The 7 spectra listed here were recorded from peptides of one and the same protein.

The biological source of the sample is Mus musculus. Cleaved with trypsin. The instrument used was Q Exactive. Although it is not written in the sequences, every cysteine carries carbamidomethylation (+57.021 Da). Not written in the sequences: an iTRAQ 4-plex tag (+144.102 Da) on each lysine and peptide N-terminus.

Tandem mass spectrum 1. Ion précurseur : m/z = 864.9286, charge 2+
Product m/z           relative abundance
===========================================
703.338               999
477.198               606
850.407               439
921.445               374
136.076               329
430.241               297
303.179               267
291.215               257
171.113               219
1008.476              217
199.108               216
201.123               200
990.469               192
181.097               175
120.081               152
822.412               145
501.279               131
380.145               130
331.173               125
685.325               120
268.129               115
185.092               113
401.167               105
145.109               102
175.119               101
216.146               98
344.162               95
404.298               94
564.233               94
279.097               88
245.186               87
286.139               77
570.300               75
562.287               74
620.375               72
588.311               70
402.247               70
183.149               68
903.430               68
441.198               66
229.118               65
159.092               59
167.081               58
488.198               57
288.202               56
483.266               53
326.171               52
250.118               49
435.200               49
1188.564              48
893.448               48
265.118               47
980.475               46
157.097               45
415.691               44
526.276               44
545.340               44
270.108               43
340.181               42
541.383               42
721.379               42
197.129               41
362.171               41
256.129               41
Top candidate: ASPTSDFASPTYDLI, 99%
Peak assignments:
ion	m/z
b6	703.338
int(PTYD)	477.198
b7	850.407
b8	921.445
immonium Y	136.076
b2	303.179
int(PT-CO)	171.113
b9	1008.476
int(PT)	199.108
int(DL-CO)	201.123
b9-H2O	990.469
int(PT-H2O)	181.097
immonium F	120.081
a7	822.412
b4	501.279
int(TYD)	380.145
b6-H2O	685.325
int(SPT-H2O)	268.129
int(SP)	185.092
int(PTSD)	401.167
whole tag	145.109
b1	216.146
int(PTY-H2O)	344.162
int(YD)	279.097
y2	245.186
int(SPT)	286.139
b5-H2O	570.300
b5	588.311
b8-H2O	903.430
int(DL)	229.118
int(SP-H2O)	167.081
b4-H2O	483.266
b11-H2O	1188.564
a8	893.448
int(TY)	265.118
a9	980.475
int(SP-CO)	157.097
y6	721.379
int(PTY)	362.171
int(ASP)	256.129

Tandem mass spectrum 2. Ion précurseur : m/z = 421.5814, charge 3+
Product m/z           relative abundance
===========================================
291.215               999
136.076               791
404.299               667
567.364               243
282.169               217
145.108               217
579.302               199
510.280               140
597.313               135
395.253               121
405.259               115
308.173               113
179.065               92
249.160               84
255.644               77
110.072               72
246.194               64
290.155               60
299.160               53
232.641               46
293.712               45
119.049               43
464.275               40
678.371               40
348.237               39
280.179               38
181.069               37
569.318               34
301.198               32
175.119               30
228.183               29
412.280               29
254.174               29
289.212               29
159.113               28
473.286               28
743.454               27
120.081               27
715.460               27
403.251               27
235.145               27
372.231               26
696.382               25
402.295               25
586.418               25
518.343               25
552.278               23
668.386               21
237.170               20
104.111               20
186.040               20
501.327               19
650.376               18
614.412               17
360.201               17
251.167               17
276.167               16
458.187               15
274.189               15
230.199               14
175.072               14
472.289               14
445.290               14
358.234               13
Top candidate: HLN(+0.98)SVYLK, 99%
Peak assignments:
ion	m/z
y1	291.215
immonium Y	136.076
y2	404.299
y3	567.364
b1	282.169
whole tag	145.108
b4-H2O	579.302
b3	510.280
b4	597.313
b2	395.253
b3 2+	255.644
immonium H	110.072
b4-H2O 2+	290.155
b4 2+	299.160
b5-H2O	678.371
a4	569.318
a1	254.174
b5	696.382
a5	668.386
y1-NH3	274.189

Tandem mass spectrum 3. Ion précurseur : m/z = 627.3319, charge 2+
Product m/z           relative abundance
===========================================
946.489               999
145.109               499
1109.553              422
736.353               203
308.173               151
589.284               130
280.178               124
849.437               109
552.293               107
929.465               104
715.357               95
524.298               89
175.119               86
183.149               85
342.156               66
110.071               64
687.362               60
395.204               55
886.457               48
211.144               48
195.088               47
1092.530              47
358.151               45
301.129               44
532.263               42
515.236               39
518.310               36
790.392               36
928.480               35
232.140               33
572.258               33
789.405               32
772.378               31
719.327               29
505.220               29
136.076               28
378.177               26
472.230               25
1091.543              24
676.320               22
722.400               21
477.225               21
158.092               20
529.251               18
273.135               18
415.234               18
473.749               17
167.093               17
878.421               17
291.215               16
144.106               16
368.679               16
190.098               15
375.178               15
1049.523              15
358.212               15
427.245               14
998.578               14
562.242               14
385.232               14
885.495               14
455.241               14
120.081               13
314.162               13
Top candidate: YPLFGHYGR, 99%
Peak assignments:
ion	m/z
y8	946.489
whole tag	145.109
y6	736.353
b1	308.173
y5	589.284
a1	280.178
y7	849.437
int(PLFGH)	552.293
y8-NH3	929.465
int(PLFGHY)	715.357
y1	175.119
int(PL-CO)	183.149
int(FGH)	342.156
immonium H	110.071
y3	395.204
int(PL)	211.144
int(GH)	195.088
int(GHY)	358.151
int(HY)	301.129
y4	532.263
y4-NH3	515.236
b3	518.310
y2	232.140
y5-NH3	572.258
y6-NH3	719.327
int(FGHY)	505.220
immonium Y	136.076
y3-NH3	378.177
b5	722.400
y1-NH3	158.092
int(HY-CO)	273.135
int(PLFG)	415.234
y8 2+	473.749
int(GH-CO)	167.093
y6 2+	368.679
int(PLF)	358.212
int(LFGH)	455.241
immonium F	120.081

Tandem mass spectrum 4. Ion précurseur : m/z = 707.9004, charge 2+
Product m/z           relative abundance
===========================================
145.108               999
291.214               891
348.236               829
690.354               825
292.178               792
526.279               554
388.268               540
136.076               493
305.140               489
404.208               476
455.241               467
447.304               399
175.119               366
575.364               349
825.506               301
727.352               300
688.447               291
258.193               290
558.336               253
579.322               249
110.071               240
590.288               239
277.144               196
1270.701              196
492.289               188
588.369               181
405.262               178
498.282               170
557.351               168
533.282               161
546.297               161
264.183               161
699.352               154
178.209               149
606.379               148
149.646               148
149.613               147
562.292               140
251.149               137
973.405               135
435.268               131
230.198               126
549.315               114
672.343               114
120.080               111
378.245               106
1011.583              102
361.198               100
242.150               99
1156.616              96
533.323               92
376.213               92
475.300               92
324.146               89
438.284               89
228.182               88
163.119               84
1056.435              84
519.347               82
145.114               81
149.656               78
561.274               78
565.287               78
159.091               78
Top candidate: CVWHIQVGK, 99%
Peak assignments:
ion	m/z
whole tag	145.108
y1	291.214
y2	348.236
b1	305.140
b2	404.208
y3	447.304
y4	575.364
y6	825.506
b4	727.352
y5	688.447
y4-NH3	558.336
immonium H	110.071
b3	590.288
a1	277.144
y4-H2O	557.351
a4	699.352
a3	562.292
y7	1011.583
a2	376.213
int(WHIQ)	565.287
immonium W	159.091

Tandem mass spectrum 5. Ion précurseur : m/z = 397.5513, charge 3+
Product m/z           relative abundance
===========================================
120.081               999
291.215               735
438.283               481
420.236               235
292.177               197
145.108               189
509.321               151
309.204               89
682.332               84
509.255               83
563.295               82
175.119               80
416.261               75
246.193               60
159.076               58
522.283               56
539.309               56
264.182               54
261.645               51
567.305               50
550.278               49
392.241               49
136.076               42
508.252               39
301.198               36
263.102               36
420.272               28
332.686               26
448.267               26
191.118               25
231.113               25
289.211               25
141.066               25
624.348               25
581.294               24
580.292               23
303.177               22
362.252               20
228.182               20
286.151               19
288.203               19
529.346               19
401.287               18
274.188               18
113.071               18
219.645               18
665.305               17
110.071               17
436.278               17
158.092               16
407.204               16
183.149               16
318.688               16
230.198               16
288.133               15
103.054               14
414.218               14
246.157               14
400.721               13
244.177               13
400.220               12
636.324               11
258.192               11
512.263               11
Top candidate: FQFN(+0.98)AFK, 99%
Peak assignments:
ion	m/z
immonium F	120.081
y1	291.215
y2	438.283
b2	420.236
b1	292.177
whole tag	145.108
y3	509.321
b4	682.332
a3	539.309
a1	264.182
b3	567.305
b3-NH3	550.278
a2	392.241
int(FN(+0.98))	263.102
y2-H2O	420.272
y4	624.348
y1-NH3	274.188
y2 2+	219.645
b4-NH3	665.305

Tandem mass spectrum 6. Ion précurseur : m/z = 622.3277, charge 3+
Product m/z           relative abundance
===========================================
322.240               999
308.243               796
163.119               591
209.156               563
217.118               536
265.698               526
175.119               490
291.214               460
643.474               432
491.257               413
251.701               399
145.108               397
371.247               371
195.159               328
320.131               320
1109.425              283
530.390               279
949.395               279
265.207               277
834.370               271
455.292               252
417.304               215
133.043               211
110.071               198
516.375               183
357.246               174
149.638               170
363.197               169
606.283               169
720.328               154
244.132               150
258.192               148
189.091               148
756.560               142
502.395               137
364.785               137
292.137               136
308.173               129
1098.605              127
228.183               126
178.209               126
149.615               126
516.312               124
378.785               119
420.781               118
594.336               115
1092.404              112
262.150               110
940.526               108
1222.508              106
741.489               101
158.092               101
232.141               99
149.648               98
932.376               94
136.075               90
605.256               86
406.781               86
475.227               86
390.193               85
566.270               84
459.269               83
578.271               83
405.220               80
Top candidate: KILICDNNDQTSR, 99%
Peak assignments:
ion	m/z
b3 2+	322.240
b1 2+	209.156
b2 2+	265.698
y1	175.119
b3	643.474
y4	491.257
whole tag	145.108
y9	1109.425
b2	530.390
y8	949.395
y7	834.370
b1	417.304
immonium C(cam)	133.043
y3	363.197
y5	606.283
y6	720.328
b4	756.560
a2	502.395
b6 2+	516.312
b4 2+	378.785
y9-NH3	1092.404
y2	262.150
y10	1222.508
y1-NH3	158.092
y8-NH3	932.376

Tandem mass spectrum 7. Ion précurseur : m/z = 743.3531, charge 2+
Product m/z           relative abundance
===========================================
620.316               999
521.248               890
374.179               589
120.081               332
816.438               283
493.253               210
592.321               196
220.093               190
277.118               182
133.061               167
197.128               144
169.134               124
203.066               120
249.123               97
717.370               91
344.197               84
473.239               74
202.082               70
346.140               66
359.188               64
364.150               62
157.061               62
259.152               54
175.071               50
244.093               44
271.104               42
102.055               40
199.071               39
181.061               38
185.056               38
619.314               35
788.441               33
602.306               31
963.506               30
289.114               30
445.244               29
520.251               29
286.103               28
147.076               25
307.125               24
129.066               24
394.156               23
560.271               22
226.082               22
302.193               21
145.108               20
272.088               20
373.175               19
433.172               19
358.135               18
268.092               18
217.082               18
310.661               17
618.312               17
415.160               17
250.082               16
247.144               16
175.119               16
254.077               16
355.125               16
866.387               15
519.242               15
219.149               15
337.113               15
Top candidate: NDFVPVFESSSN, 99%
Peak assignments:
ion	m/z
b4	620.316
b3	521.248
b2	374.179
immonium F	120.081
b6	816.438
a3	493.253
a4	592.321
y2	220.093
int(FE)	277.118
y1	133.061
int(VP)	197.128
int(VP-CO)	169.134
y2-NH3	203.066
int(FE-CO)	249.123
b5	717.370
int(FVP)	344.197
int(PVFE)	473.239
y2-H2O	202.082
int(FES-H2O)	346.140
int(FES)	364.150
int(SS-H2O)	157.061
b1	259.152
int(SS)	175.071
immonium E	102.055
int(ES-H2O)	199.071
a6	788.441
b4-H2O	602.306
b7	963.506
y3-H2O	289.114
int(SS-CO)	147.076
y3	307.125
y4	394.156
int(PVFES)	560.271
whole tag	145.108
int(ES)	217.082
int(FV)	247.144
y8	866.387
int(FV-CO)	219.149

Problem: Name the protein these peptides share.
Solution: CUB and zona pellucida-like domain-containing protein 1 (Cuzd1, P70412).

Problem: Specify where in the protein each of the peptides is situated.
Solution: NDFVPVFESSSN (110-121), CVWHIQVGK (180-188), ASPTSDFASPTYDLI (444-458), YPLFGHYGR (471-479), FQFNAFK (480-486), HLNSVYLK (490-497), KILICDNNDQTSR (499-511).

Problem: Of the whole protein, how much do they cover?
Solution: That is 73 of 607 residues, so 12%.